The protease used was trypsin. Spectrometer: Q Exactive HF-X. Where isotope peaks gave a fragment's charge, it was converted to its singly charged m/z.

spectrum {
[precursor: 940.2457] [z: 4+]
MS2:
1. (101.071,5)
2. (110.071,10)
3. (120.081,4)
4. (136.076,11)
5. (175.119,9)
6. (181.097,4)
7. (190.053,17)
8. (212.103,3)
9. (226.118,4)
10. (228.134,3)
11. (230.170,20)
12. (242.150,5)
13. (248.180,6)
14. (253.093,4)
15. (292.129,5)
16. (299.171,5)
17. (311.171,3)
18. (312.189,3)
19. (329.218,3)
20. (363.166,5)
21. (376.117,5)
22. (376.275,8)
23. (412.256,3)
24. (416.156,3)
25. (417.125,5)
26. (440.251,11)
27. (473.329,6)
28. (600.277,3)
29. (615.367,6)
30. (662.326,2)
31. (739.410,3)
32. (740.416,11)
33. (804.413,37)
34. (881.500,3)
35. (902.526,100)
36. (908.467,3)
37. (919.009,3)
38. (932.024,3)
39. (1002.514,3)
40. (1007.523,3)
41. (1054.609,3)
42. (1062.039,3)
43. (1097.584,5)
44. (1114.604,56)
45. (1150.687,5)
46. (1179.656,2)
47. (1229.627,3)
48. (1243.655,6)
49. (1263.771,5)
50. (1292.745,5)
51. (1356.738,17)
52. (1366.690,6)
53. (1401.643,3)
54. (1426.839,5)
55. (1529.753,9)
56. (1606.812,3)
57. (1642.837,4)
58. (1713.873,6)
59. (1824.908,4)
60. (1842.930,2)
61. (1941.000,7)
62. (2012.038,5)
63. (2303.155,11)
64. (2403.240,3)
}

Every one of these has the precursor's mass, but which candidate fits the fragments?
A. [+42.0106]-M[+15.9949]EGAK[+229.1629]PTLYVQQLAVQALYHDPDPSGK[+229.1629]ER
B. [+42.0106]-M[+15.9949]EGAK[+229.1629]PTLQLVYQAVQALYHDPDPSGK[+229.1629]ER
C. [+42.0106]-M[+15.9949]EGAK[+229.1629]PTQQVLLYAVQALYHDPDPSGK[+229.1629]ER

B = [+42.0106]-M[+15.9949]EGAK[+229.1629]PTLQLVYQAVQALYHDPDPSGK[+229.1629]ER. A count of matched b and y ions gives 14 for A, 17 for B and 14 for C.

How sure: confident
Fragment ions: 101.071 -> immonium Q; 110.071 -> immonium H; 136.076 -> immonium Y; 175.119 -> y1; 190.053 -> b1; 228.134 -> VQ internal; 230.170 -> cleaved tag; 242.150 -> LQ internal; 253.093 -> HD internal; 292.129 -> YQ internal; 299.171 -> QAV internal; 312.189 -> PTL internal; 363.166 -> YQA internal; 376.117 -> b3; 412.256 -> VQAL internal; 416.156 -> YHD internal; 440.251 -> PTLQ internal; 615.367 -> EGAK[+229.1629] internal; 740.416 -> b5-CH4SO; 804.413 -> b5; 902.526 -> y6; 1002.514 -> b7; 1062.039 -> y17-NH3++; 1097.584 -> b8-H2O; 1114.604 -> y8; 1179.656 -> b9-CH4SO; 1229.627 -> y9; 1243.655 -> b9; 1292.745 -> b10-CH4SO; 1356.738 -> b10; 1366.690 -> y10; 1529.753 -> y11; 1642.837 -> y12; 1713.873 -> y13; 1824.908 -> y14-NH3; 1941.000 -> y15; 2012.038 -> y16; 2303.155 -> y18